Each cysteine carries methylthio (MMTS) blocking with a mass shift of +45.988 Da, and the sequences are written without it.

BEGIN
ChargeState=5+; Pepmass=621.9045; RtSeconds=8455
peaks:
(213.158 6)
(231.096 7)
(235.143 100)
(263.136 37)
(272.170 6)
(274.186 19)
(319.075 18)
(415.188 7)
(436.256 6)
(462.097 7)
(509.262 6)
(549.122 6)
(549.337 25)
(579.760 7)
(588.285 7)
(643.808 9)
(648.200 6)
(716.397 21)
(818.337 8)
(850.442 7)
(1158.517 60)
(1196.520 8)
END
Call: YVILNDVHVDIM(ox)DYIKPATADDEHFR
Chance of being right: 60%
Alternative assignments: something unlisted (confidence 40%)
Annotated peaks: y4 = 588.285; y6 = 818.337; y10 = 1158.517; y10(2+) = 579.760; y11(2+) = 643.808; b2 = 263.136; a2 = 235.143; internal-VI = 213.158

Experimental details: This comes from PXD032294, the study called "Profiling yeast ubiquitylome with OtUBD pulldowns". The sample derives from Saccharomyces cerevisiae. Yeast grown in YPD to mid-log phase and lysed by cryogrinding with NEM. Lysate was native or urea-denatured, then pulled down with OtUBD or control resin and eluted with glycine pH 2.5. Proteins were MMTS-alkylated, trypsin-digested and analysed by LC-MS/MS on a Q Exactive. Experimental condition: material: whole cell lysate, affinity pulldown eluate; medium: YPD; time: mid-exponential phase. Protease used: trypsin. Instrument: Q Exactive.